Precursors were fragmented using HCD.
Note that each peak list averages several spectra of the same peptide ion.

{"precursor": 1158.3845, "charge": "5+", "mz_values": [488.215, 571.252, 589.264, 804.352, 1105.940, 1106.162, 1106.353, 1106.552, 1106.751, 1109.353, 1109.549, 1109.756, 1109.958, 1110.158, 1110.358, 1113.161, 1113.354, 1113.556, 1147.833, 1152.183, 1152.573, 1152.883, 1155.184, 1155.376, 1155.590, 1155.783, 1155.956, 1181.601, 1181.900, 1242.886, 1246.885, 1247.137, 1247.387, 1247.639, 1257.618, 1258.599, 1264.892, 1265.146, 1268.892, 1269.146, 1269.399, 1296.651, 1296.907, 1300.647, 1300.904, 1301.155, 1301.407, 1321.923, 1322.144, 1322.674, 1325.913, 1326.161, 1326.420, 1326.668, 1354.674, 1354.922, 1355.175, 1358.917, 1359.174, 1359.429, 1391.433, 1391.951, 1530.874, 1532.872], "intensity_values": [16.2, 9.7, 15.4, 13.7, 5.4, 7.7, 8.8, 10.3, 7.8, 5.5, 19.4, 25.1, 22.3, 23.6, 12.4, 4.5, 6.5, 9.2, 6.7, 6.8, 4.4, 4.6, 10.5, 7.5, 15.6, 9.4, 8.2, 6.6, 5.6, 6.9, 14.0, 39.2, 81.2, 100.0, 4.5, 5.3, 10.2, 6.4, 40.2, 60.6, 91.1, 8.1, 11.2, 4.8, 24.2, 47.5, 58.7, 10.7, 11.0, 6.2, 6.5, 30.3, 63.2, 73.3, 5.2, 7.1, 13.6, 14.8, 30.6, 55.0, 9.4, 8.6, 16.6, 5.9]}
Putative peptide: DIQMTQSPSTLSASVGDRVTITC[Carbamidomethyl]SASSRVGYMHWYQQKPGKAPKLLIYDTSK (0.60); or anything else (0.40)
Fragment annotation: {"488.215": "b4", "571.252": "b5-H2O", "589.264": "b5", "804.352": "b7", "1530.874": "y14"}